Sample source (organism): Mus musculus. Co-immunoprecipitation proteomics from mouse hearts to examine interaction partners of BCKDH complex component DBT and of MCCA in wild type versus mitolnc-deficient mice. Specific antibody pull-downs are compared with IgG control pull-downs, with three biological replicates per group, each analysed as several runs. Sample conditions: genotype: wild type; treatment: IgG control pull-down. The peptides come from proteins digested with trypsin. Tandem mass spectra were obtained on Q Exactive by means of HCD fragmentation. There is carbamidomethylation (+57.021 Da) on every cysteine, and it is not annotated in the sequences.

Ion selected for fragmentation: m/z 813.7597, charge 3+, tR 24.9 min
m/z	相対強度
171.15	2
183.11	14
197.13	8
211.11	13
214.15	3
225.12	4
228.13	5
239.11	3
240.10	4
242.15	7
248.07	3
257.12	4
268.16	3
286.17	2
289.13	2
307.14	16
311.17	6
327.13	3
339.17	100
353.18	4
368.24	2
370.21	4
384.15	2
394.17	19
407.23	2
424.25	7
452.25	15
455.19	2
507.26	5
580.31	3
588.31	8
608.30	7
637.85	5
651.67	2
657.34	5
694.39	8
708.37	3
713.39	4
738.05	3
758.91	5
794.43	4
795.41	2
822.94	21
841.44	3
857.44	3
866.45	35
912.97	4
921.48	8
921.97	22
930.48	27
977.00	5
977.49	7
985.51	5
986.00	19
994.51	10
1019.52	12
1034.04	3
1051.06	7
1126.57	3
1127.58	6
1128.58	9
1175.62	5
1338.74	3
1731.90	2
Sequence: (pyro)-QVQLQQSGAELVRPGASVTLSCK
Match probability: 99%
Modifications: cyclisation to pyroglutamate on the N-terminus
Chemical formula: C103H175N31O35S
Monoisotopic mass: 2438.2588 Da
Error: -0.6 ppm
Stretches of unproven order: Q1-V2, P14-V18, C22-K23
Peaks accounted for:
m/z 307.14: y2+
m/z 394.17: y3+
m/z 507.26: y4+
m/z 608.30: y5+
m/z 1019.52: y10+
m/z 1175.62: y11+
m/z 588.31: y11++
m/z 637.85: y12++
m/z 694.39: y13++
m/z 758.91: y14++
m/z 794.43: y15++
m/z 822.94: y16++
m/z 1731.90: y17+
m/z 866.45: y17++
m/z 930.48: y18++
m/z 994.51: y19++
m/z 1051.06: y20++
m/z 211.11: b2+
m/z 339.17: b3+
m/z 452.25: b4+
m/z 580.31: b5+
m/z 708.37: b6+
m/z 289.13: y2-H2O+
m/z 857.44: y17-H2O++
m/z 921.48: y18-H2O++
m/z 921.97: y18-NH3++
m/z 985.51: y19-H2O++
m/z 986.00: y19-NH3++
m/z 183.11: a2+
m/z 311.17: a3+
m/z 424.25: a4+
m/z 214.15: internal-QL-CO
m/z 228.13: internal-VQ
m/z 242.15: internal-QL
m/z 248.07: internal-SC
m/z 257.12: internal-QQ
m/z 370.21: internal-QLQ